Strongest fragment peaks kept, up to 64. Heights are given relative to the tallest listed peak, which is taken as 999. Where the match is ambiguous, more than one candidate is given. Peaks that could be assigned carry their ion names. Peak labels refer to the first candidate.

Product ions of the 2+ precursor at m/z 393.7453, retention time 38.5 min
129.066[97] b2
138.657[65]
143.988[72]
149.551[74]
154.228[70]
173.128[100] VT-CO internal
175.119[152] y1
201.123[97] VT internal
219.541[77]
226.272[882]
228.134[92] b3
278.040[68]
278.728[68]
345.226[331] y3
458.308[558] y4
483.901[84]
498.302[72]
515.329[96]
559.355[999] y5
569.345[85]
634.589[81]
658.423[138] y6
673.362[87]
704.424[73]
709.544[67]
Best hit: GAVTIAVR 99%
Mods: none | Formula: C34H63N11O10 | Bond coverage: 5 of 7 | Taxon: Chlamydomonas reinhardtii | Neutral mass: 785.476 Da | Order not fixed by the main ion series: G1-A2, A6-V7

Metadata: The study's record names Synechocystis sp. PCC 6803 and Chlamydomonas reinhardtii. Conditions of this sample: extract: co-immunoprecipitation eluate, in-gel trypsin digest. The protease here was trypsin. Note that fragmentation was by HCD.